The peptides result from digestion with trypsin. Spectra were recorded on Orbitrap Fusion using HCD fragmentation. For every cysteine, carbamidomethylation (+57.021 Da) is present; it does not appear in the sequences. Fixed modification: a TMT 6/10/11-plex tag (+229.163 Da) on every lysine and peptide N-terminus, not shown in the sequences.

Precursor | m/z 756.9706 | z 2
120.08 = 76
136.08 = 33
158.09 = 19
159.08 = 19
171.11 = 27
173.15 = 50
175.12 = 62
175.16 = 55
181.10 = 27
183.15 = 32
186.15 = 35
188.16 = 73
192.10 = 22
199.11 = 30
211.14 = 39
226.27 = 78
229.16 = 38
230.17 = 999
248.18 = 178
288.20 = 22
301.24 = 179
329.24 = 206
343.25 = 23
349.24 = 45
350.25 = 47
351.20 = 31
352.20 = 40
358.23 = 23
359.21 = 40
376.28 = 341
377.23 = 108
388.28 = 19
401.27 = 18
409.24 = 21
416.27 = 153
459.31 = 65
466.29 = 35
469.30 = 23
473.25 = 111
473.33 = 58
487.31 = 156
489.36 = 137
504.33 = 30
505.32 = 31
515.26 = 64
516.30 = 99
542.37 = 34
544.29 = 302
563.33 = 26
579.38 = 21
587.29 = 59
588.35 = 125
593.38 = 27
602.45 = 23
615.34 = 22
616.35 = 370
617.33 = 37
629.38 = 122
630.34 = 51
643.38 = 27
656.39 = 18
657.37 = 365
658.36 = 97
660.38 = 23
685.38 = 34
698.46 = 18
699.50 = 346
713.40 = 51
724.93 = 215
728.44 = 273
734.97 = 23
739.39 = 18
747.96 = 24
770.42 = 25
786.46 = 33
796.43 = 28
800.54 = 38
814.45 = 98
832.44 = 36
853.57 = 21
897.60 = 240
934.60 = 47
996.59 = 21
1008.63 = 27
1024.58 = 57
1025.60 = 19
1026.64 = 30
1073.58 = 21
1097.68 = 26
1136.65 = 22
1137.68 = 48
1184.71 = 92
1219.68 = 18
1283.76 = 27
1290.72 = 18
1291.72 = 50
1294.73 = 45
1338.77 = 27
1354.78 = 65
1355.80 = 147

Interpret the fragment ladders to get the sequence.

The 2+ precursor at m/z 756.9706 corresponds to a neutral mass of 1511.927 Da.

Here is the y series, read from the C-terminus and starting from water plus a proton (19.018):
y1 376.28: +357.26 = K(+229.16)
y2 489.36: +113.08 = L/I
y3 602.45: +113.09 = L/I
y4 699.50: +97.05 = P
y5 800.54: +101.04 = T
y6 897.60: +97.06 = P
y7 1026.64: +129.04 = E
y8 1097.68: +71.04 = A
y9 1184.71: +87.03 = S
Whole peptide (MH+) minus the last y ion: 328.22 = V with the terminal +229.16

For the b series, read from the N-terminus and start from a proton (1.007):
b1 329.24: +328.23 = V with the terminal +229.16
b2 416.27: +87.03 = S
b3 487.31: +71.04 = A
b4 616.35: +129.04 = E
b5 713.40: +97.05 = P
b6 814.45: +101.05 = T
b8 1024.58: +210.13 = possibly L/I + P (order not shown)
b9 1137.68: +113.10 = L/I
Gap from the last b ion to MH+ - H2O: 357.24 = K(+229.16)

Answer: the peptide is VSAEPTPLLK, with calculated mass 1511.933 Da. The ladders do not distinguish L from I.

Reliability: 99%
What each peak is:
intact tag: 230.17
b4: 616.35
y4: 699.50
y1: 376.28
y6: 897.60
b1: 329.24
a1: 301.24
b3: 487.31
b2: 416.27
y2: 489.36
a4: 588.35
b6: 814.45
y9: 1184.71
a3: 459.31
b8: 1024.58
b5: 713.40
b9: 1137.68
y5: 800.54
a6: 786.46
y7: 1026.64
b6-H2O: 796.43
y7-H2O: 1008.63
y8: 1097.68
b3-H2O: 469.30
y3: 602.45
a8: 996.59
internal PTPL: 409.24
a2: 388.28